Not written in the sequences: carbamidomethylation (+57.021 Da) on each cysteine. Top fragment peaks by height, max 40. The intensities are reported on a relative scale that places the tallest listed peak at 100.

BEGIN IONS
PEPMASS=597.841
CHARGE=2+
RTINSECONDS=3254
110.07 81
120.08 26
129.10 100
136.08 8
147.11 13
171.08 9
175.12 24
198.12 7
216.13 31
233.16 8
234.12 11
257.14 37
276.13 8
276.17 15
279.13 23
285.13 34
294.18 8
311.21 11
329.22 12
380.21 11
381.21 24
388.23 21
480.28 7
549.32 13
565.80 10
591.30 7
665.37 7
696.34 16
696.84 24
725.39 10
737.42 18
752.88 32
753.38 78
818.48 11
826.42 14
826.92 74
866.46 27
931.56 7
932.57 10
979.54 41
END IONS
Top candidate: SKLESGLVSFK (0.99)
Mods: none
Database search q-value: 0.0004
Source protein: BolA (Bacterial stress-induced morphogen)-related protein (A0A0F7STX9)
Species: Phaffia rhodozyma
Observed mass: 1193.667 Da
Ions assigned:
129.10 y1-H2O
979.54 y9
216.13 b2
866.46 y8
120.08 imm. F
381.21 y3
737.42 y7
276.17 y2-H2O
147.11 y1
329.22 b3
311.21 b3-H2O
294.18 y2
198.12 b2-H2O
480.28 y4

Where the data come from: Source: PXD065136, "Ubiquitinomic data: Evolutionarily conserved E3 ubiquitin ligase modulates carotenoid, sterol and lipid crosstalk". Species sampled: Phaffia rhodozyma. Experimental condition: strain: CBS 6938; material: cells; time: 12 h culture; extract: K-ε-GG ubiquitin remnant peptide enrichment. Peptides were produced with trypsin as the protease. These are HCD spectra acquired on Q Exactive HF-X.